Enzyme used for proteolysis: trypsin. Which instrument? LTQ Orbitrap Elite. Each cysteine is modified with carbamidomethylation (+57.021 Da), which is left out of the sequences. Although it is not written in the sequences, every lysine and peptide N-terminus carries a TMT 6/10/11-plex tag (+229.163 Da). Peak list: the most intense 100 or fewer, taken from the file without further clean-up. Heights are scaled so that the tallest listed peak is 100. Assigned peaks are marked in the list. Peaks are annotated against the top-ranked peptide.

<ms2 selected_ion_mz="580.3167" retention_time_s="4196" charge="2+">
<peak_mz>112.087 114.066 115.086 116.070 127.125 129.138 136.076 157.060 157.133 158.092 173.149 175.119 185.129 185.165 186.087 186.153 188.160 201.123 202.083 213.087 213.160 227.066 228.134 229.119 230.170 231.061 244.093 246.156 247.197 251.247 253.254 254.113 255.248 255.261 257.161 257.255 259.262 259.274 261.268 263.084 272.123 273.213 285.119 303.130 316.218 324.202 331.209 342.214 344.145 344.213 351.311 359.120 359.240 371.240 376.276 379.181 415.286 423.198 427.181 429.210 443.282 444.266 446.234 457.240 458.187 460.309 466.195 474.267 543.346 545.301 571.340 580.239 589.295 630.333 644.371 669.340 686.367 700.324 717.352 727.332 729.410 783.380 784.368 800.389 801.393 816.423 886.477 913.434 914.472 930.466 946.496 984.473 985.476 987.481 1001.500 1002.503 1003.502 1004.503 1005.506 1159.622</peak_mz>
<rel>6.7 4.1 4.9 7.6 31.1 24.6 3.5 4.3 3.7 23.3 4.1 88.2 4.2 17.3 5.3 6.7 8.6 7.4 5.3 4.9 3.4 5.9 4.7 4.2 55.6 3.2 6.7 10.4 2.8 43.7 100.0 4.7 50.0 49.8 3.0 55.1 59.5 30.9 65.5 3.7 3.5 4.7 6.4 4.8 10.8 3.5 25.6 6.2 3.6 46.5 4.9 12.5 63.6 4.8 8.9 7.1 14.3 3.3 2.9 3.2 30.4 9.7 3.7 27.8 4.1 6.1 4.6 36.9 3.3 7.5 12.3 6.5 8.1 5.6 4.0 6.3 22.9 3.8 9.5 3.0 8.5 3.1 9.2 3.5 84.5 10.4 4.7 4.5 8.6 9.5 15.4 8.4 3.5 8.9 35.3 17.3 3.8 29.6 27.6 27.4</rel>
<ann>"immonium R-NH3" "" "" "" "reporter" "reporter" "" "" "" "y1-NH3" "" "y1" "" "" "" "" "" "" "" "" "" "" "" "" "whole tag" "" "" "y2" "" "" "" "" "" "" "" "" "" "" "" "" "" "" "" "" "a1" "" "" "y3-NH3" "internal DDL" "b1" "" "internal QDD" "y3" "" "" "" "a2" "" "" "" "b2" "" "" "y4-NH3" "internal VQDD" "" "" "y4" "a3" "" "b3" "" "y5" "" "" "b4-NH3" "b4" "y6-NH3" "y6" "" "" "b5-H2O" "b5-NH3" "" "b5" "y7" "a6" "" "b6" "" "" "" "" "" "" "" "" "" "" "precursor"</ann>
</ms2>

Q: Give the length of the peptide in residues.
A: 8 residues in total.

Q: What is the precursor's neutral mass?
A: Computed: 1158.619 Da. Method: (m/z − 1.00728) × 2.

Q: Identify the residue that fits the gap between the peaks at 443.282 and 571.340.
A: The separation is 128.058, consistent with glutamine (Q) at residue mass 128.059.

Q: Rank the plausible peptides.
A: NVQDDLAR, probability 99%